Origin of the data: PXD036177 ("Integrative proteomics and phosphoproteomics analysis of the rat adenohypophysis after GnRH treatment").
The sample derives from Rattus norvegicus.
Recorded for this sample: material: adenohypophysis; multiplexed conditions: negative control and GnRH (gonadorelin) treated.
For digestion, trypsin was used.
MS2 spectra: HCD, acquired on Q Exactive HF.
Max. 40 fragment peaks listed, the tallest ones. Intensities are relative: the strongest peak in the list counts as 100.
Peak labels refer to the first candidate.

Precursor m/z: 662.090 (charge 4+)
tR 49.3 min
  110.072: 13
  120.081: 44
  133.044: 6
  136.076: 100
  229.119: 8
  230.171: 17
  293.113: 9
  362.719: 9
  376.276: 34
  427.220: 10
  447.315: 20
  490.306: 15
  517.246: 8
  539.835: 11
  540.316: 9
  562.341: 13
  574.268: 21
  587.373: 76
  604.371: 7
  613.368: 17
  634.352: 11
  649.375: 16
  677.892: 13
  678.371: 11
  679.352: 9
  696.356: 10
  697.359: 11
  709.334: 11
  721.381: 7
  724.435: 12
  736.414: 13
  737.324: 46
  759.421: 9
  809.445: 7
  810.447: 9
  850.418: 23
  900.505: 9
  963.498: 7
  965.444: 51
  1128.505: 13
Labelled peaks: imm(H) (110.072) | imm(F) (120.081) | imm(Y) (136.076) | int. ID (229.119) | cleaved tag (230.171) | int. YE (293.113) | y4^2 (362.719) | y1 (376.276) | b3 (517.246) | y8^2 (539.835) | b4 (574.268) | y3 (587.373) | y9^2 (613.368) | y10^2 (677.892) | y4 (724.435) | y11^2 (759.421) | b6 (850.418) | b7 (965.444) | b8 (1128.505)
Top candidate: (+229.16)-DGDGYIDYYEFVAALHPNK(+229.16)
Match probability: 0.99
Other possibilities: none
Modified residues: a TMT 6/10/11-plex tag on the N-terminus and a TMT 6/10/11-plex tag on K19
Molecular formula: C117[13C]8H179N25[15N]2O36
Calculated mass: 2644.3215 Da
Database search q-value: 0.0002
Neutral mass: 2644.331 Da
Order taken from the database: D1-D3, Y5-I6, V12-L15, P17-N18